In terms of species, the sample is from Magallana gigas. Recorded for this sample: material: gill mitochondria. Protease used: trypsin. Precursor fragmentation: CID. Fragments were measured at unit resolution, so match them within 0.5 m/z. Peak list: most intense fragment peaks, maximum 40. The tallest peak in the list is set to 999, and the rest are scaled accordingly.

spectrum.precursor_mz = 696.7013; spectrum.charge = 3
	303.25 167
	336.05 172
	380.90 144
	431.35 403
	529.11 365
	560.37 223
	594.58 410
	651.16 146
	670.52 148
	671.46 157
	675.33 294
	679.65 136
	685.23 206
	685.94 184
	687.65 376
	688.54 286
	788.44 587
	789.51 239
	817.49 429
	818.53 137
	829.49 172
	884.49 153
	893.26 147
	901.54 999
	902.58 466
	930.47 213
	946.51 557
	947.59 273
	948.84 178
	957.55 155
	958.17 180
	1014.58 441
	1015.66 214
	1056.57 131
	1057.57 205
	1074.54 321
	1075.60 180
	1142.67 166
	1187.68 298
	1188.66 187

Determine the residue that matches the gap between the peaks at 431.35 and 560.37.
A difference of 129.02 is observed; it matches glutamate (E), residue mass 129.04.

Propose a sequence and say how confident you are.
FRENQLILQEEQEKQR
How sure: 99%

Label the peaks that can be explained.
y2+: 303.25
y3+: 431.35
y4+: 560.37
y9++: 594.58
y10++: 651.16
y5-NH3+: 671.46
b5+: 675.33
b6+: 788.44
b6+ 13C: 789.51
y6+: 817.49
y6+ 13C: 818.53
b13++: 829.49
y14++ or b14++: 893.26
b7+: 901.54
b7+ 13C: 902.58
y7+: 946.51
y7+ 13C: 947.59
b15++: 957.55
b8+: 1014.58
b8+ 13C: 1015.66
y8-H2O+: 1056.57
y8-NH3+: 1057.57
y8+: 1074.54
y8+ 13C: 1075.60
b9+: 1142.67
y9+: 1187.68
y9+ 13C: 1188.66

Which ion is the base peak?
The peak at m/z 901.54 belongs to b7+, i.e. the first 7 residues (FRENQLI), charge 1+.

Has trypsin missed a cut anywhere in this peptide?
2, located after R2 and K14.